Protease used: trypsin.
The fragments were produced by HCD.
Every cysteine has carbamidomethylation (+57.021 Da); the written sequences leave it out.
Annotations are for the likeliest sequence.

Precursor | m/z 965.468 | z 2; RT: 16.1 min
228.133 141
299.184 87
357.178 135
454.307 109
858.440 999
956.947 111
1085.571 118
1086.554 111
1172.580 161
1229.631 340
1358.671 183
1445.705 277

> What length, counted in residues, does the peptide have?
Its length is 17 residues.

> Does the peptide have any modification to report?
No, none to report.

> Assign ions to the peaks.
858.440 = y7; 1229.631 = y11; 1445.705 = y13; 1358.671 = y12; 228.133 = b2; 357.178 = b3; 1085.571 = y9; 956.947 = precursor-17^2

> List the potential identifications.
1. INEQSEGSNLPSEQNKR, very strong

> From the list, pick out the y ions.
y7, y9, y11, y12 and y13.